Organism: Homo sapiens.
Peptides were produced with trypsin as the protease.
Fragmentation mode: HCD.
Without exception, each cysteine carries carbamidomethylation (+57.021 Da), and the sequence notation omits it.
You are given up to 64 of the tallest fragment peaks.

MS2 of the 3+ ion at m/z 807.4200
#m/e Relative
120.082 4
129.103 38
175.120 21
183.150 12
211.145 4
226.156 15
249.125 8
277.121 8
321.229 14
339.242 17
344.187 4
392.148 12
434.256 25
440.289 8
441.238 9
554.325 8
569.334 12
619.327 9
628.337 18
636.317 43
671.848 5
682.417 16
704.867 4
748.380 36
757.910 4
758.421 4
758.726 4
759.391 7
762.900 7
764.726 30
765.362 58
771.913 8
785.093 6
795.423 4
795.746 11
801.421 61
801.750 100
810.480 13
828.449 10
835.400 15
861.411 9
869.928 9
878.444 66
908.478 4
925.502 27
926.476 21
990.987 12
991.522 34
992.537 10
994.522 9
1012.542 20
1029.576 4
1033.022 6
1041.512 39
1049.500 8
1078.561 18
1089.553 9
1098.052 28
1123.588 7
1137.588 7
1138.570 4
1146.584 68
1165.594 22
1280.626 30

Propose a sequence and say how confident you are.
- KPITEIQDSKDSSLLESDMKR	0.99

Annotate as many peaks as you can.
{"175.120": "y1", "434.256": "y3", "636.317": "y5", "765.362": "y6", "878.444": "y7", "991.522": "y8", "1078.561": "y9", "1165.594": "y10", "1280.626": "y11", "704.867": "y12 2+", "748.380": "y13 2+", "869.928": "y15 2+", "926.476": "y16 2+", "990.987": "y17 2+", "1041.512": "y18 2+", "1098.052": "y19 2+", "1146.584": "y20 2+", "764.726": "y20 3+", "226.156": "b2", "339.242": "b3", "440.289": "b4", "569.334": "b5", "682.417": "b6", "810.480": "b7", "925.502": "b8", "1012.542": "b9", "628.337": "b11 2+", "671.848": "b12 2+", "771.913": "b14 2+", "828.449": "b15 2+", "861.411": "y7-NH3", "1089.553": "y19-NH3 2+", "1137.588": "y20-H2O 2+", "321.229": "b3-H2O", "908.478": "b8-NH3", "994.522": "b9-H2O", "619.327": "b11-H2O 2+", "762.900": "b14-H2O 2+", "801.421": "p-H2O 3+", "801.750": "p-NH3 3+", "183.150": "int. PI-CO", "211.145": "int. PI", "441.238": "int. PITE", "554.325": "int. PITEI"}